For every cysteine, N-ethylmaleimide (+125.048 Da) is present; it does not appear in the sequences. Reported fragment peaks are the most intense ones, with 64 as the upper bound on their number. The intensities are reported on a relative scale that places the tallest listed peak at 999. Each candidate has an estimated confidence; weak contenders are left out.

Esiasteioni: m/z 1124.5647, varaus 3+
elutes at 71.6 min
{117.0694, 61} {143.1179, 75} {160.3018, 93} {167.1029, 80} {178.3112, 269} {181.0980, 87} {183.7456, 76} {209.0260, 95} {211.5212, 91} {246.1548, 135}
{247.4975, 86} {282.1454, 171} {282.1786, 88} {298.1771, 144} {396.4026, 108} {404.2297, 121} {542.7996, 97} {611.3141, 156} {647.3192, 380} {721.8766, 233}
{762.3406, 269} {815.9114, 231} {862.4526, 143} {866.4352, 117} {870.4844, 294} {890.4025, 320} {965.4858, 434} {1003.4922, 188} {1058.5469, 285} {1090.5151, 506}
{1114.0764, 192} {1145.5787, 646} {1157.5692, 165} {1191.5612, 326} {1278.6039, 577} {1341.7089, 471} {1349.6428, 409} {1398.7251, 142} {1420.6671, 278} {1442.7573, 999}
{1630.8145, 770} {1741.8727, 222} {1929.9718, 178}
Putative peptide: SRSQLNLAGMSPVTPTTPLAASTSLQDGGEGTAR (99%)
Elemental formula: C139H235N43O52S; Theoretical neutral mass: 3370.6787 Da; Cleavages seen: 18 of 33; Observed mass: 3370.672 Da
Fragment ions:
246.1548	y_2
404.2297	y_4
647.3192	y_7
762.3406	y_8
890.4025	y_9
1003.4922	y_10
1090.5151	y_11
1191.5612	y_12
1278.6039	y_13
1349.6428	y_14
1420.6671	y_15
1630.8145	y_17
815.9114	y_17^2
866.4352	y_18^2
1929.9718	y_20
965.4858	y_20^2
1114.0764	y_23^2
1157.5692	y_24^2
870.4844	b_8
1058.5469	b_10
1145.5787	b_11
1341.7089	b_13
1442.7573	b_14
721.8766	b_14^2
1741.8727	b_17
862.4526	b_17-18^2
298.1771	int PVT

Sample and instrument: The study covers Yarrowia lipolytica and Rhodotorula toruloides. Sample details: strain: IFO0880; material: cells; method: label-free data-dependent acquisition, Orbitrap Fusion Lumos. Peptides were produced with trypsin as the protease. Method used for fragmentation: HCD.